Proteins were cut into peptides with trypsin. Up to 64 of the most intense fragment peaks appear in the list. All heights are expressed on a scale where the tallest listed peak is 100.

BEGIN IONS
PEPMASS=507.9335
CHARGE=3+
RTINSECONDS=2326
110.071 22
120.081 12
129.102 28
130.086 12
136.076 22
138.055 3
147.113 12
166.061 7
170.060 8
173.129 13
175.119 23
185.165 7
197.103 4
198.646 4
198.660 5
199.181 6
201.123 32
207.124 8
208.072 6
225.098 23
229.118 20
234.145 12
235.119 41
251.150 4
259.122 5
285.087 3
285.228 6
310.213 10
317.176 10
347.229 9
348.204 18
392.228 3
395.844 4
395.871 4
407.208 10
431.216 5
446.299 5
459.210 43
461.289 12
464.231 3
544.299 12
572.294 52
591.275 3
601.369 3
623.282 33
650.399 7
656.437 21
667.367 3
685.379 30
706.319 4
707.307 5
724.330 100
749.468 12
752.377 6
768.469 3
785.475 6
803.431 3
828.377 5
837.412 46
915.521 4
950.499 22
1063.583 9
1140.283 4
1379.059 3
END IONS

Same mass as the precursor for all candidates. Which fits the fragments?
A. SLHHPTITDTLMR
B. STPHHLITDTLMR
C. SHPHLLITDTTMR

Answer: C
b and y ions matched to peaks: 4 for A, 2 for B and 11 for C.

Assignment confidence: confident, 99%
Interpreted peaks: 110.071 (imm. H), 175.119 (y1), 197.103 (a2), 207.124 (int. HP-CO), 225.098 (b2), 235.119 (int. HP), 251.150 (int. HL), 348.204 (int. PHL), 407.208 (y3), 431.216 (a4), 459.210 (b4), 461.289 (int. PHLL), 544.299 (a5), 572.294 (b5), 623.282 (y5), 667.367 (b6-H2O), 685.379 (b6), 706.319 (y6-H2O), 707.307 (y6-NH3), 724.330 (y6), 837.412 (y7), 950.499 (y8), 1063.583 (y9)